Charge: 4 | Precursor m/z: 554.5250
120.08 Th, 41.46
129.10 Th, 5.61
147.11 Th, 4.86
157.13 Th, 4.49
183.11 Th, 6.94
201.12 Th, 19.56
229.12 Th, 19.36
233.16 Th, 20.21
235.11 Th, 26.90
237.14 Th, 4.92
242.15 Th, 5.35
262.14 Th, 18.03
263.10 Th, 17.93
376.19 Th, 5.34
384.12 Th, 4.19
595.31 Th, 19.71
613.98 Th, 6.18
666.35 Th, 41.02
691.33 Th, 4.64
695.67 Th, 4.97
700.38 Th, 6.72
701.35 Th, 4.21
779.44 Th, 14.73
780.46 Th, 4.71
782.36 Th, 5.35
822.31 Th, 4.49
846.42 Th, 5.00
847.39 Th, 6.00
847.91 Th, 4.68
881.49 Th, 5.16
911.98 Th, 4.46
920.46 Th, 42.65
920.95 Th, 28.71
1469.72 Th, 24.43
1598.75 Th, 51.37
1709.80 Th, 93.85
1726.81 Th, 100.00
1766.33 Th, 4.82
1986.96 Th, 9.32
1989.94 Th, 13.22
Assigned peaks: 147.11 is y1 +K | 262.14 is y2 +D | 691.33 is y6 | 1469.72 is y12 | 1598.75 is y13 +E | 1726.81 is y14 +Q | 920.46 is y15(2+) +L | 613.98 is y15(3+) | 1986.96 is y16 +F | 229.12 is b2 +LD | 376.19 is b3 +F | 129.10 is y1-H2O | 1709.80 is y14-NH3 | 201.12 is a2 | 235.11 is internal-DF-CO | 242.15 is internal-LQ | 263.10 is internal-DF | 120.08 is immonium F
Best hit: LDFLQEGWRLEHSNVEDK [90%]
Mods: none
Formula: C98H147N27O32
Calculated monoisotopic mass: 2214.0705 Da
Precursor mass error: +0.2 ppm
Share of listed intensity explained: 69%
Cleavages seen: 8 of 17
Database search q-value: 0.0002

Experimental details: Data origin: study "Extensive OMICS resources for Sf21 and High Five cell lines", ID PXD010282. The study covers Spodoptera frugiperda and Trichoplusia ni. Experimental condition: strain: High Five; material: cells; extract: tryptic peptides, high pH reversed-phase prefractionated; method: MaxQuant Andromeda peak list, HCD FTMS. The proteins had been digested by trypsin. Where isotope peaks gave a fragment's charge, it was converted to its singly charged m/z.